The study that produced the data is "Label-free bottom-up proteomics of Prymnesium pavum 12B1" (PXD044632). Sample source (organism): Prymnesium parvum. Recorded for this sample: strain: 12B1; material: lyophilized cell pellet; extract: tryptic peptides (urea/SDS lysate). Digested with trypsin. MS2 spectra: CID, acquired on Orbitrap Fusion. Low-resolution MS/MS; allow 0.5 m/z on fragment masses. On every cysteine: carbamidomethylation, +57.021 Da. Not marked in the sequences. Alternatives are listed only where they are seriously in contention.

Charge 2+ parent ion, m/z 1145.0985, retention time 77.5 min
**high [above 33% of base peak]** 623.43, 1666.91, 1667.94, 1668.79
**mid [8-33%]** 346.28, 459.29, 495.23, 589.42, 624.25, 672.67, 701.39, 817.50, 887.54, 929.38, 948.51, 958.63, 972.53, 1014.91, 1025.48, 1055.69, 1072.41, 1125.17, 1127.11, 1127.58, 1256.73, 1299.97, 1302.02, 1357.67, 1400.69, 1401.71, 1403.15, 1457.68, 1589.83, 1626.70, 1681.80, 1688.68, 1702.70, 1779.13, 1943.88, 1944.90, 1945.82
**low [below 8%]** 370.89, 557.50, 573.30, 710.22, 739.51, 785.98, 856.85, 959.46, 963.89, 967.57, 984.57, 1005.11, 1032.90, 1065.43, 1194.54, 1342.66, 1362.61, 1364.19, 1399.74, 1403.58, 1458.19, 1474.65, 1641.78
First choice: IMIHQPLGGAQGQAADIEIQAK (prob. 0.90)
Elemental formula: C99H165N29O31S | Mass error: -5.4 ppm | Matched intensity: 29% | Source protein: ATP-dependent Clp protease proteolytic subunit (AB1Y20_013127, A0AB34IKN6) | Species: Prymnesium parvum | Order not shown by the fragments: I1-H4, P6-G8, A10-Q13, A15-D16, I17-E18, Q20-A21
Peak identities: 346.28: y(3), 459.29: y(4), 701.39: y(6), 887.54: y(8), 958.63: y(9), 1342.66: y(13), 1399.74: y(14), 1666.91: y(17), 495.23: b(4), 623.43: b(5), 1943.88: b(19), 972.53: b(19)^2, 1072.41: b(21)^2, 929.38: b(9)-18, 624.25: b(5) isotope, 959.46: y(9) isotope